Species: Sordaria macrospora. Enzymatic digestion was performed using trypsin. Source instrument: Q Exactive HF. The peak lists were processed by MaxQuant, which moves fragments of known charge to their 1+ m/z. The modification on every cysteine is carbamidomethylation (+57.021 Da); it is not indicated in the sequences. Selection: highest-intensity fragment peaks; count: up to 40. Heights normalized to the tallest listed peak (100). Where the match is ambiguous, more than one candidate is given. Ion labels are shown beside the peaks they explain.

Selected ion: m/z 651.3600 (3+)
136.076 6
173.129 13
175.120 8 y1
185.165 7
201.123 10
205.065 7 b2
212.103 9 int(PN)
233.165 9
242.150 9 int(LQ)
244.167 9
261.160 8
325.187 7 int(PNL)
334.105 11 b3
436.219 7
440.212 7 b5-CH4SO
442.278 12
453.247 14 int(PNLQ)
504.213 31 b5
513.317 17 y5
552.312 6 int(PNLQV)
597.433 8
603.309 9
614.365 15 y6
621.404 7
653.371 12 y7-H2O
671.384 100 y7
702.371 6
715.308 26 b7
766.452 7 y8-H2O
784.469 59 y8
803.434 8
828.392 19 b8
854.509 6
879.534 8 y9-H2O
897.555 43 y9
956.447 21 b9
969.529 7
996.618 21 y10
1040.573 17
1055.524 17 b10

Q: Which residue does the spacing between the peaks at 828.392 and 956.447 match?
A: The spacing of 128.055 matches glutamine (Q), whose residue mass is 128.059.

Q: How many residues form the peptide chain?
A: 19 residues.

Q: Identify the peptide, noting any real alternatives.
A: M(+15.99)GEVAPNLQVILGTPVAAR (prob. 0.99)

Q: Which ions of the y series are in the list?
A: y1, y5, y6, y7, y8, y9 and y10.